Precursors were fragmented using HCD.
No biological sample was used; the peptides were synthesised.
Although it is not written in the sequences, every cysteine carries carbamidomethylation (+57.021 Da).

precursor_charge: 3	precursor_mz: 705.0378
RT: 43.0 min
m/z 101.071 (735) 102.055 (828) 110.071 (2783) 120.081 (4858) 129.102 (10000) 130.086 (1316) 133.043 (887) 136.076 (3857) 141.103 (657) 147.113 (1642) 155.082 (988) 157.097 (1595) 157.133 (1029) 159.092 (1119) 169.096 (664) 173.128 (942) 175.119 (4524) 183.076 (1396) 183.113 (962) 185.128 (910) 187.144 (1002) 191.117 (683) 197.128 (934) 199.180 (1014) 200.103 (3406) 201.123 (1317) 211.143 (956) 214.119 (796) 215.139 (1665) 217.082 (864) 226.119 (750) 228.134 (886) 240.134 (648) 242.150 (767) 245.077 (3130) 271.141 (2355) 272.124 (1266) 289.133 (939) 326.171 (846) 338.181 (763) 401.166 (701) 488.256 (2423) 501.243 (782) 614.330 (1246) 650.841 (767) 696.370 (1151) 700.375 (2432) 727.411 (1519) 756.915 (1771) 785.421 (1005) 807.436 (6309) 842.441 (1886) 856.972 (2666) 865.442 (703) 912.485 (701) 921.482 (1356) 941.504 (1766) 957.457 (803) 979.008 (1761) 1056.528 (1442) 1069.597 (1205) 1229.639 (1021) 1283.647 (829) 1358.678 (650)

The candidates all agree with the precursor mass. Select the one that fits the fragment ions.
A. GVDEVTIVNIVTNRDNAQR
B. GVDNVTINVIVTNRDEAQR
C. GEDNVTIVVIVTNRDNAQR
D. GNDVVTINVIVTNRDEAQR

Best fit: A

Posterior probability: 99%
Assigned peaks: 101.071 Imm-Q; 102.055 Imm-E; 129.102 a2; 157.097 b2; 173.128 internal-VT-CO; 175.119 y1; 183.113 internal-VT-H2O; 187.144 internal-TI-CO; 197.128 internal-TI-H2O; 200.103 internal-AQ; 201.123 internal-VT; 214.119 internal-VN; 215.139 internal-TI; 217.082 internal-DE-CO; 228.134 internal-NI; 245.077 internal-DE; 272.124 b3; 401.166 b4; 488.256 y4; 650.841 y11++; 700.375 y12++; 756.915 y13++; 807.436 y14++; 856.972 y15++; 912.485 y16-H2O++; 957.457 y8-NH3; 979.008 y17++; 1283.647 y11-NH3